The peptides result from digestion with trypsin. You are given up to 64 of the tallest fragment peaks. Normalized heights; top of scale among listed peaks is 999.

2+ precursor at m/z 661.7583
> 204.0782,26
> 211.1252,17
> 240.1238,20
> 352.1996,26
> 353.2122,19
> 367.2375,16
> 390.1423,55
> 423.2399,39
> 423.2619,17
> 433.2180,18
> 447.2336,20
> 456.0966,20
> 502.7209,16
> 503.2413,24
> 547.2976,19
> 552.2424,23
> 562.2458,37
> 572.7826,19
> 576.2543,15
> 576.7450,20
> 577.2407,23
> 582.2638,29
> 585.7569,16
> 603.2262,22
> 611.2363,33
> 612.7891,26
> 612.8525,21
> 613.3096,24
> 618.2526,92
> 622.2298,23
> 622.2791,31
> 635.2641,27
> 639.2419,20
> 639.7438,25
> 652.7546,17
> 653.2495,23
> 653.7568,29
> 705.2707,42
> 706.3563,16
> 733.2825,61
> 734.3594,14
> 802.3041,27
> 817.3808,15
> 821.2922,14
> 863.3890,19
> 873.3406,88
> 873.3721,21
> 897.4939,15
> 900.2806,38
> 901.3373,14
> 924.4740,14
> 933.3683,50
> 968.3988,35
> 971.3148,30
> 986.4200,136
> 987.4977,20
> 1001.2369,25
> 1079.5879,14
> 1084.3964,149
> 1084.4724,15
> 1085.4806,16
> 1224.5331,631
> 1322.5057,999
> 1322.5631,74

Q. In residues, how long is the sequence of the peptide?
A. 10 residues long.

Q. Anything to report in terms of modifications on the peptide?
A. Yes, the peptide is modified: phosphorylation on S5 and phosphorylation on Y9.

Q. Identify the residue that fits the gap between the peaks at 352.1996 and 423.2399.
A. Gap: 71.0403 | Match: alanine (A) | Residue mass: 71.0371

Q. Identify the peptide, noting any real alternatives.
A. THLAS(+79.97)DDLY(+79.97)K - 0.99

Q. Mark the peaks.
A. 390.1423 y2, 618.2526 y4, 733.2825 y5, 900.2806 y6, 971.3148 y7, 1084.3964 y8, 611.2363 y9++, 352.1996 b3, 423.2399 b4, 705.2707 b6, 933.3683 b8, 802.3041 y6-H3PO4, 873.3406 y7-H3PO4, 986.4200 y8-H3PO4, 562.2458 y9-H3PO4++, 652.7546 parent-H2O++, 653.2495 parent-NH3++, 1322.5057 parent, 653.7568 parent-NH3++ iso1

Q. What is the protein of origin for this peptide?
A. Ribosome production factor 2 homolog (RPF2, Q9H7B2), residues 228 to 237.

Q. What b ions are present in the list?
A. b3, b4, b6 and b8.